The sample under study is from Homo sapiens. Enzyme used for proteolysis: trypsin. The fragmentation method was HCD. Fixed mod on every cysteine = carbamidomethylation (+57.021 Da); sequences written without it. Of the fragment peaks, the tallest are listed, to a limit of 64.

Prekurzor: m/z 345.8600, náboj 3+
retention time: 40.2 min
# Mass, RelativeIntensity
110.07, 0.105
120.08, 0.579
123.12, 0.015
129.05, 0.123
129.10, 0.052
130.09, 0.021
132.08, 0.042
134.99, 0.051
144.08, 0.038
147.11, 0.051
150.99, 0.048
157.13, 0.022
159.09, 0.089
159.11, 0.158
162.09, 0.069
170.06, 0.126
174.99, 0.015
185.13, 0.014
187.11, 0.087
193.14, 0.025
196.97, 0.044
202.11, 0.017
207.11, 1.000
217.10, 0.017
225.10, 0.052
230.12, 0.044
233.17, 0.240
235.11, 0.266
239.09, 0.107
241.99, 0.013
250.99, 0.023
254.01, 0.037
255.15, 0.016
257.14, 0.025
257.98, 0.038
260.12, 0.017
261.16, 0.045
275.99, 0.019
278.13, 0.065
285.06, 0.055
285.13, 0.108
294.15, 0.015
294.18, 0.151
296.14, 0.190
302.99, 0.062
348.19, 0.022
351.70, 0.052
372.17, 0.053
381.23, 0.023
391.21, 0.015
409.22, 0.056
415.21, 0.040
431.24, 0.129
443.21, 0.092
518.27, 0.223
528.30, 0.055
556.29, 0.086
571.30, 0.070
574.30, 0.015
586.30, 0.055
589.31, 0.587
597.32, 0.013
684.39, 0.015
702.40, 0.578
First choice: VSFLASHFK (99%)
Molecular formula: C50H74N12O12; Error: +3.1 ppm; Intensity explained: 78%; Protein match: GREB1-like protein (GREB1L, Q9C091); Protein positions: 604-612; Organism: Homo sapiens; Neutral mass: 1034.558 Da; Residues whose order the peaks leave open: V1-S2
Annotated peaks: 110.07: Imm-H, 120.08: Imm-F, 129.10: y1-18, 130.09: y1-17, 147.11: y1, 157.13: internal LA-28, 159.11: a2, 185.13: internal LA, 187.11: b2, 207.11: internal SF-28, 217.10: internal SF-18, 225.10: internal SH, 233.17: internal FL-28, 235.11: internal SF, 257.14: internal HF-28, 261.16: internal FL, 278.13: internal ASH-18, 285.13: internal HF, 294.18: y2, 296.14: internal ASH, 348.19: internal SFL, 351.70: y6(2+), 372.17: internal SHF, 409.22: internal LASH, 431.24: y3, 443.21: internal ASHF, 518.27: y4, 571.30: y5-18, 589.31: y5, 684.39: y6-18, 702.40: y6